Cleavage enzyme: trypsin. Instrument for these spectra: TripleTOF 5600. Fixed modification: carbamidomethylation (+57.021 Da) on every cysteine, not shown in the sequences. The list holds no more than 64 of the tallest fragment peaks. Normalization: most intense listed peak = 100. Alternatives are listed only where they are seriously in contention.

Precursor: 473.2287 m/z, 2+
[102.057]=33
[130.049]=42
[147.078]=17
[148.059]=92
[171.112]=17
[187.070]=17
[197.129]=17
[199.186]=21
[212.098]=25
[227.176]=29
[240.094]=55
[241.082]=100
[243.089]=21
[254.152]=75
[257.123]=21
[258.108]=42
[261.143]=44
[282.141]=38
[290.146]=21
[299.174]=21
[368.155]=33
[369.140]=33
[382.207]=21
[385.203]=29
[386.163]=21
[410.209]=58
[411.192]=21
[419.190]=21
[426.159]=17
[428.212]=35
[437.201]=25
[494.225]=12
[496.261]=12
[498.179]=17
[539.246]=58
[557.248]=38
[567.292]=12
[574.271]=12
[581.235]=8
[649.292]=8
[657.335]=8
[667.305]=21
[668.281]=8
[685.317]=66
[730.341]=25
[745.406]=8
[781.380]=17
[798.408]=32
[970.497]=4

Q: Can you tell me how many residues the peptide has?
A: 8 residues.

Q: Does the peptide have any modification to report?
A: No, none to report.

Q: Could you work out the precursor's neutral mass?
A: With 1.00728 as the proton mass, (m/z − 1.00728) × 2 = 944.443 Da.

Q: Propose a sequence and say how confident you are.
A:
#1 EGIQEQLE, probability 0.98

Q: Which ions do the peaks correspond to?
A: 148.06 = y1, 685.32 = b6, 410.21 = b4-H2O, 539.25 = b5-H2O, 240.09 = int(QE-H2O), 261.14 = y2, 258.11 = int(QE), 130.05 = y1-H2O, 282.14 = b3-H2O, 557.25 = b5, 428.21 = b4, 368.16 = int(QEQ-H2O), 798.41 = b7, 386.16 = int(QEQ), 411.19 = b4-NH3, 667.31 = b6-H2O, 171.11 = int(GI), 187.07 = b2, 781.38 = b7-NH3, 668.28 = b6-NH3

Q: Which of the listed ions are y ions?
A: y1 and y2.

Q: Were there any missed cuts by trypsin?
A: None present.

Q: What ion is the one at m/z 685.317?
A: The signal at m/z 685.317 is annotated b6: the first 6 residues (EGIQEQ), charge 1+.

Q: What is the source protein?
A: ATP synthase subunit alpha, chloroplastic (atpA, P56757), residues 492 to 499.